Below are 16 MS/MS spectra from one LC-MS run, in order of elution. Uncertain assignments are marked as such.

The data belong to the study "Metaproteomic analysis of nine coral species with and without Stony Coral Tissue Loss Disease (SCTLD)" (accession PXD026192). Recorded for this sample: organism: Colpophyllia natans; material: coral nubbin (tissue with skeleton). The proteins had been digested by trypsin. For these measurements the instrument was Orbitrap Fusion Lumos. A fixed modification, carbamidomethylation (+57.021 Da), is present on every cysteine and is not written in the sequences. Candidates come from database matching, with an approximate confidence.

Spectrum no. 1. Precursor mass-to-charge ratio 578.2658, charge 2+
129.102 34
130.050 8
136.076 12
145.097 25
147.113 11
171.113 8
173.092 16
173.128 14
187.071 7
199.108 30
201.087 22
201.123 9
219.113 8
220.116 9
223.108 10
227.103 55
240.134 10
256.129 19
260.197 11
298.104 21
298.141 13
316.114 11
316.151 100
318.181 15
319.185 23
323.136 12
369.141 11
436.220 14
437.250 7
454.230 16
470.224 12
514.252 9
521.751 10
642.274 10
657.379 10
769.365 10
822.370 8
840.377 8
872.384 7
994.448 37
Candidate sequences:
* EGEAPASPTPEA (90%)
PTMs: none
Elemental formula: C48H74N12O21
Cleavages seen: 4 of 11
Fragment ions:
* 187.07 = b2
* 201.09 = y2-H2O
* 240.13 = APA internal
* 256.13 = PAS internal
* 298.10 = b3-H2O
* 298.14 = y3-H2O
* 316.11 = b3
* 316.15 = y3
* 369.14 = b4-H2O
* 454.23 = PASPT internal
* 514.25 = y5
* 642.27 = b7
* 822.37 = b9-H2O
* 840.38 = b9

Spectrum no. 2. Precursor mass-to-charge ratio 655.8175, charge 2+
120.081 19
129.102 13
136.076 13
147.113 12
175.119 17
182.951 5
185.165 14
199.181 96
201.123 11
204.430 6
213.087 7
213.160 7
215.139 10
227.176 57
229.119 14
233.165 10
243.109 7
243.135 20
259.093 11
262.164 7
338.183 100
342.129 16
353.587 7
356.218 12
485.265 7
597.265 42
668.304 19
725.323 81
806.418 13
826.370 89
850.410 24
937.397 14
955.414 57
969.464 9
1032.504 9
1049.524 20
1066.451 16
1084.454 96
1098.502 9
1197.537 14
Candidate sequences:
* LLEETGAGSDYR (99%)
PTMs: none
Elemental formula: C55H87N15O22
Cleavages seen: 9 of 11
Fragment ions:
* 136.08 = Y immonium
* 175.12 = y1
* 199.18 = a2
* 215.14 = LE-CO internal
* 227.18 = b2
* 243.14 = LE internal
* 259.09 = EE internal
* 338.18 = y2
* 356.22 = b3
* 485.27 = b4
* 597.27 = y5
* 668.30 = y6
* 725.32 = y7
* 826.37 = y8
* 937.40 = y9-H2O
* 955.41 = y9
* 1066.45 = y10-H2O
* 1084.45 = y10
* 1197.54 = y11

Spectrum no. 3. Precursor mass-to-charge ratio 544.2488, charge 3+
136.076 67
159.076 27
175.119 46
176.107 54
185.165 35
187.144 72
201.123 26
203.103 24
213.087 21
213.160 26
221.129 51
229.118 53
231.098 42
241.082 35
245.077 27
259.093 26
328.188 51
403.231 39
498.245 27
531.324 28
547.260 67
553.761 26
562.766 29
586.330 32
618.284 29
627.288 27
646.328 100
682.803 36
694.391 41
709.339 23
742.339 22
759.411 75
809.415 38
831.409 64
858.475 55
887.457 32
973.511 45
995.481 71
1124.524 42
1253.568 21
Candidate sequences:
* FTEEEGEDYKLDR (99%)
PTMs: none
Elemental formula: C70H103N17O28
Cleavages seen: 9 of 12
Fragment ions:
* 136.08 = Y immonium
* 175.12 = y1
* 221.13 = a2
* 403.23 = y3
* 498.25 = y8(2+)
* 531.32 = y4
* 553.76 = y9-H2O(2+)
* 562.77 = y9(2+)
* 618.28 = y10-H2O(2+)
* 627.29 = y10(2+)
* 682.80 = y11-H2O(2+)
* 694.39 = y5
* 742.34 = y12(2+)
* 809.42 = y6
* 995.48 = y8
* 1124.52 = y9
* 1253.57 = y10

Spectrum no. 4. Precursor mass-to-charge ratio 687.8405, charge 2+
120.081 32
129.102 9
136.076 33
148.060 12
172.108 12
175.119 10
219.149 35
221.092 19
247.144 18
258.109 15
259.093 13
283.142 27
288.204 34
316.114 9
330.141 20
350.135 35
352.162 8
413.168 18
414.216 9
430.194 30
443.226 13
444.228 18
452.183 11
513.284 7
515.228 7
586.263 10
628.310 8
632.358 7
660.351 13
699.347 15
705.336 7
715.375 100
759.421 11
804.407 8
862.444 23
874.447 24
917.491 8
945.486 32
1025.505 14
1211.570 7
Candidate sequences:
* FVIYHVDAPGQE (99%)
PTMs: none
Elemental formula: C64H91N15O19
Cleavages seen: 6 of 11
Fragment ions:
* 120.08 = F immonium
* 136.08 = Y immonium
* 148.06 = y1
* 219.15 = a2
* 247.14 = b2
* 258.11 = y2-H2O
* 259.09 = y2-NH3
* 283.14 = PGQ internal
* 316.11 = y3-NH3
* 352.16 = HVD internal
* 413.17 = y4-NH3
* 414.22 = IYH internal
* 430.19 = y4
* 513.28 = VIYH internal
* 515.23 = YHVD internal
* 632.36 = a5
* 660.35 = b5
* 759.42 = b6
* 874.45 = b7
* 917.49 = a8
* 945.49 = b8

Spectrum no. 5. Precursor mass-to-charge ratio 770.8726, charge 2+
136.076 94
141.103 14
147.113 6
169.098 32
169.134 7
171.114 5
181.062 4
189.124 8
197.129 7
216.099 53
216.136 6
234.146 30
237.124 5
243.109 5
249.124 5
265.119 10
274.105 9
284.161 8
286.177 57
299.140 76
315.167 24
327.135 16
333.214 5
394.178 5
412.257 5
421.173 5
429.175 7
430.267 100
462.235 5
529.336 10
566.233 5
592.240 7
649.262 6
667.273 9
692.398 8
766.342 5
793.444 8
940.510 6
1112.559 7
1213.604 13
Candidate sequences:
* SQVFTTYADNQPAV (80%)
Fragment ions:
* 136.08 = Y immonium
* 171.11 = y2-H2O
* 189.12 = y2
* 216.10 = b2
* 286.18 = y3
* 315.17 = b3
* 429.18 = ADNQ internal
* 462.24 = b4

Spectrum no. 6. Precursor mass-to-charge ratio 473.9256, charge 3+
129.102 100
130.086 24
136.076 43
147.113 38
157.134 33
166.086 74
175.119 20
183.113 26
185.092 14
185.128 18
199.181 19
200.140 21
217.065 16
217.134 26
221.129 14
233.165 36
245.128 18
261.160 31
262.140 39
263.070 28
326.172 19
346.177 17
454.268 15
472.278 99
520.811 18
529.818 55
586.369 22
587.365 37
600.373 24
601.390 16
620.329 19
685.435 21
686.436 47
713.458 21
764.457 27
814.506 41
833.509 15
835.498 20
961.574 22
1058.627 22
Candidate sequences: no peptide assigned

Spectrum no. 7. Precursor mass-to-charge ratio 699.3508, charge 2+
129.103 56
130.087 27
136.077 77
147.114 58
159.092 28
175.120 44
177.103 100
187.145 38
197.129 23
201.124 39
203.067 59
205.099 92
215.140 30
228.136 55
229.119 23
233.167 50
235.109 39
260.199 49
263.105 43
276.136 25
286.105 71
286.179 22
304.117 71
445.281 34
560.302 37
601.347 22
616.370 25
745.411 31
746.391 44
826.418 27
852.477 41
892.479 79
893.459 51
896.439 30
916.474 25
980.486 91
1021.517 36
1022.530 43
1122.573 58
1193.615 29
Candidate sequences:
* SDTLSFWDANIK as its M+1 isotope (90%)
PTMs: none
Elemental formula: C63H93N15O21
Cleavages seen: 9 of 11
Fragment ions:
* 129.10 = y1-H2O
* 130.09 = y1-NH3
* 147.11 = y1
* 159.09 = W immonium
* 203.07 = b2
* 260.20 = y2
* 286.11 = b3-H2O
* 304.12 = b3
* 445.28 = y4
* 560.30 = y5
* 746.39 = y6
* 893.46 = y7
* 980.49 = y8

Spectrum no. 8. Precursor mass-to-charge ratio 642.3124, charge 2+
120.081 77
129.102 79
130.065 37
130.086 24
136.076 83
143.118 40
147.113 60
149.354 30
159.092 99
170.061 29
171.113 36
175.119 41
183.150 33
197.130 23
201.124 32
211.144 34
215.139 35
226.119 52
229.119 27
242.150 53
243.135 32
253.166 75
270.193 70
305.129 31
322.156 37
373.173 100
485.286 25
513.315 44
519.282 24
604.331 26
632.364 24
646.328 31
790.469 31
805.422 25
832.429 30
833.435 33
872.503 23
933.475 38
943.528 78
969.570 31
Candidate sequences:
* WYDWLETAAK as its M+1 isotope (85%)
PTMs: none
Elemental formula: C62H83N13O17
Cleavages seen: 4 of 9
Fragment ions:
* 129.10 = y1-H2O
* 130.09 = y1-NH3
* 136.08 = Y immonium
* 147.11 = y1
* 159.09 = W immonium
* 201.12 = y2-NH3
* 322.16 = a2
* 373.17 = ETAA internal
* 519.28 = y5
* 632.36 = y6
* 933.48 = y8

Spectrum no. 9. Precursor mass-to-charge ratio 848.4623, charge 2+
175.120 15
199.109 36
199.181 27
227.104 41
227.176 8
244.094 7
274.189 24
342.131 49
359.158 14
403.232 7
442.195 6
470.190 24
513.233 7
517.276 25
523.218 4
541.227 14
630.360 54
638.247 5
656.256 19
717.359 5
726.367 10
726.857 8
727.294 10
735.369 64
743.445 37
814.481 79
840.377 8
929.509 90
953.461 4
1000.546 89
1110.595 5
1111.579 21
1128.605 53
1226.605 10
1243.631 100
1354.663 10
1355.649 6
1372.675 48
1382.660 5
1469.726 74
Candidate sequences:
* LLPEDQANAILDEVR (90%)
PTMs: none
Elemental formula: C73H122N20O26
Cleavages seen: 9 of 14
Fragment ions:
* 175.12 = y1
* 199.11 = PE-CO internal
* 199.18 = a2
* 227.10 = PE internal
* 227.18 = b2
* 244.09 = DQ internal
* 274.19 = y2
* 342.13 = PED internal
* 403.23 = y3
* 470.19 = PEDQ internal
* 541.23 = PEDQA internal
* 726.37 = y13-H2O(2+)
* 726.86 = y13-NH3(2+)
* 735.37 = y13(2+)
* 929.51 = y8
* 1000.55 = y9
* 1110.60 = y10-H2O
* 1111.58 = y10-NH3
* 1128.61 = y10
* 1226.61 = y11-NH3
* 1243.63 = y11
* 1354.66 = y12-H2O
* 1355.65 = y12-NH3
* 1372.68 = y12
* 1469.73 = y13

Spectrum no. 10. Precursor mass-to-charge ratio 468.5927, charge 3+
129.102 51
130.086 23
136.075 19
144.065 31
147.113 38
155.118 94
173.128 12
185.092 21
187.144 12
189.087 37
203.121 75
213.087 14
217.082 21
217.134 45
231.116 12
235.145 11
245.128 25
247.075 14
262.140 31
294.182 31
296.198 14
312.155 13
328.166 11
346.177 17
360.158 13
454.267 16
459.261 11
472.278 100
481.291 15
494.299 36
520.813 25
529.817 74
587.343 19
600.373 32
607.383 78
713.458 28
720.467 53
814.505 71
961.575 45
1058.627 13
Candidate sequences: unidentified

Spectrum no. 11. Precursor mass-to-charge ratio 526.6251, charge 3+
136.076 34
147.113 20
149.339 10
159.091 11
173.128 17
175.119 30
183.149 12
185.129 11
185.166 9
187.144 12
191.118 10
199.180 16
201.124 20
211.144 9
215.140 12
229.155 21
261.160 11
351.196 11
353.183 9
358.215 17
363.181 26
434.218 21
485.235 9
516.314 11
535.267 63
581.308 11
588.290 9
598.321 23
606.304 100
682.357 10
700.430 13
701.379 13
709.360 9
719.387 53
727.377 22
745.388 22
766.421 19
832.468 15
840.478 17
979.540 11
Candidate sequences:
* QASTPIFLLATAGMR as its M+1 isotope (99%)
PTMs: none
Elemental formula: C70H117N19O20S
Cleavages seen: 9 of 14
Fragment ions:
* 175.12 = y1
* 183.15 = PI-CO internal
* 185.13 = LA internal
* 211.14 = PI internal
* 261.16 = IF internal
* 351.20 = y7-H2O(2+)
* 358.22 = PIF internal
* 363.18 = y3
* 434.22 = y4
* 485.24 = b5
* 535.27 = y5
* 588.29 = y6-H2O
* 598.32 = b6
* 606.30 = y6
* 701.38 = y7-H2O
* 719.39 = y7
* 727.38 = b7-H2O
* 745.39 = b7
* 832.47 = y8
* 979.54 = y9

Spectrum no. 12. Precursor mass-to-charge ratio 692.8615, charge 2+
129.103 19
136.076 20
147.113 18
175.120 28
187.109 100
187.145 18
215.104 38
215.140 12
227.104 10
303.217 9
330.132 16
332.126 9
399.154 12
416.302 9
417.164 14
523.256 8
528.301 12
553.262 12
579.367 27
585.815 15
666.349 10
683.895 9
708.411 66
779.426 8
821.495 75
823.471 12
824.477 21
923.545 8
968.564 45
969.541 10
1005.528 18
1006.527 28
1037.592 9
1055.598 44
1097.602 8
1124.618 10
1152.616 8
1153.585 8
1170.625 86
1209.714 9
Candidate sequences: unknown

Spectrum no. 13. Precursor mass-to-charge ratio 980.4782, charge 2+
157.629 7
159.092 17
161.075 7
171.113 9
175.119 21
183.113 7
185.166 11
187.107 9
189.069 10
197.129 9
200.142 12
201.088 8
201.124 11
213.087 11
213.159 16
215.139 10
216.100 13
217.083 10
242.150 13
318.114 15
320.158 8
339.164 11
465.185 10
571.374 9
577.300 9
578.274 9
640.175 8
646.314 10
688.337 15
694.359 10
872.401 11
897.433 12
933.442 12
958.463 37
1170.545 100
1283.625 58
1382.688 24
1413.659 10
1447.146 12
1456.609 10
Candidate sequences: no reliable match

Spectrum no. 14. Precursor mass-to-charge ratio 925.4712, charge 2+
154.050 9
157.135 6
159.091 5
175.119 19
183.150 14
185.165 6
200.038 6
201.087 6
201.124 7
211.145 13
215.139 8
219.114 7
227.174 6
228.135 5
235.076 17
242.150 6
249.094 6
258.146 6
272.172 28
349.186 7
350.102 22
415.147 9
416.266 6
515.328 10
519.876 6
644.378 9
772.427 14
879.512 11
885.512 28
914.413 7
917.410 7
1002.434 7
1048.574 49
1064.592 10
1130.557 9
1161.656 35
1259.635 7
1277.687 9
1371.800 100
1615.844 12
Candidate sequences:
* SM(ox)DEPLLYLQQ(deam)VLQR (90%)
* SM(ox)DEPLLYLQ(deam)QVLQR (5%)
PTMs: oxidation on M2 and deamidation on Q11
Elemental formula: C81H132N20O27S
Cleavages seen: 11 of 14
Fragment ions for the leading candidate:
* 175.12 = y1
* 183.15 = PL-CO internal
* 211.15 = PL internal
* 227.17 = LL internal
* 235.08 = b2
* 242.15 = LQ internal
* 350.10 = b3
* 415.15 = b4-CH4SO
* 416.27 = y3
* 515.33 = y4
* 644.38 = y5
* 772.43 = y6
* 885.51 = y7
* 1048.57 = y8
* 1161.66 = y9
* 1371.80 = y11
* 1615.84 = y13

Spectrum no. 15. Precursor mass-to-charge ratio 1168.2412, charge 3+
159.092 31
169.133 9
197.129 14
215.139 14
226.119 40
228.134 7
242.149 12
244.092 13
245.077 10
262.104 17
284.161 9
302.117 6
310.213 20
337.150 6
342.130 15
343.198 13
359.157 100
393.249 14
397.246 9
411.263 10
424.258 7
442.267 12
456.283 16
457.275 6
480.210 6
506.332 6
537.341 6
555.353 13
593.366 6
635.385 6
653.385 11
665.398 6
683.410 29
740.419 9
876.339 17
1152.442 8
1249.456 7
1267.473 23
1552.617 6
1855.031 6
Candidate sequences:
* ITLQVQPADESFNDFEDWVAVSPVLTIEPQD (60%)
Fragment ions:
* 159.09 = W immonium
* 197.13 = b2-H2O
* 215.14 = b2
* 226.12 = QP internal
* 228.13 = QV internal
* 242.15 = LQ internal
* 244.09 = y2-H2O
* 245.08 = y2-NH3
* 262.10 = y2
* 284.16 = VSP internal
* 302.12 = DW internal
* 310.21 = b3-H2O
* 342.13 = y3-NH3
* 343.20 = TLQ internal
* 359.16 = y3
* 397.25 = SPVL internal
* 411.26 = PVLT internal
* 442.27 = TLQV internal
* 456.28 = b4
* 537.34 = b5-H2O
* 555.35 = b5
* 653.39 = PVLTIE internal
* 665.40 = b6-H2O
* 683.41 = b6

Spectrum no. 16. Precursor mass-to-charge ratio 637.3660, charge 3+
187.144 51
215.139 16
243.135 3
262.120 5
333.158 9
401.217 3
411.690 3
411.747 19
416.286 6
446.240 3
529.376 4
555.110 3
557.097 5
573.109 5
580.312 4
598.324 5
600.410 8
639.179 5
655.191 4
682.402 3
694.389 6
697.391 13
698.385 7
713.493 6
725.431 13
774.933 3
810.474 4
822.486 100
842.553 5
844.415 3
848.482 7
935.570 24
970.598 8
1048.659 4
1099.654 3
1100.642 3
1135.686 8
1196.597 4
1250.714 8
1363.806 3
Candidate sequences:
* TLFNALDAILPPER(me)PTK (20%)
* TLFNALDAILPPE(me)RPTK (15%)
Fragment ions for the leading candidate:
* 187.14 = a2
* 215.14 = b2
* 333.16 = FNA internal
* 446.24 = LFNA internal
* 682.40 = y12(2+)
* 848.48 = y15(2+)
* 1135.69 = y10
* 1250.71 = y11
* 1363.81 = y12